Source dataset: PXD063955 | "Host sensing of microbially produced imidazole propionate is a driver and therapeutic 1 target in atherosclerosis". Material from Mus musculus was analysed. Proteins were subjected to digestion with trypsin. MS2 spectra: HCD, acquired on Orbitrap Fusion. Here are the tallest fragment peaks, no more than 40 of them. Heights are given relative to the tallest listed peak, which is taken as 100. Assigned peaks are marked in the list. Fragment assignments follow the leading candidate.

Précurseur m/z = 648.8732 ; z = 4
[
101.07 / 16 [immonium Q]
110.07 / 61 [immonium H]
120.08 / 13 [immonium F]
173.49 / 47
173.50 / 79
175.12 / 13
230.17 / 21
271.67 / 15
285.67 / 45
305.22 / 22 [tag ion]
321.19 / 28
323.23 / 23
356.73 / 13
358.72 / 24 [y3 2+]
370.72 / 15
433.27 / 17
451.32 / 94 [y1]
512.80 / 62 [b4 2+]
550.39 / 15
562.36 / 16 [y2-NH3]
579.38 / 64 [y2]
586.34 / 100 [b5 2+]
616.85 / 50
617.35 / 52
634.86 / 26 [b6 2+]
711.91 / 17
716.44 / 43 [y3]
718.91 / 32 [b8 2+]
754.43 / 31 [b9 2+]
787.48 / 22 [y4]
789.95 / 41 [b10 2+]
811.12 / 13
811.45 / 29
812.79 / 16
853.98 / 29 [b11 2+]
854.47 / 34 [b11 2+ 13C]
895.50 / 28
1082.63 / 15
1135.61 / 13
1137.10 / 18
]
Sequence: [TMTpro]-GDK[TMTpro]DFPPAAAQVAHQK[TMTpro]
Estimated confidence: high
Calculated monoisotopic mass: 2591.4642 Da | Error: -0.2 ppm | Protein: Death-associated protein 1 (Dap, Q91XC8) | Protein positions: 66-81 | Organism: Mus musculus | Observed mass: 2591.464 Da | Order not fixed by the main ion series: G1-D4, P7-A8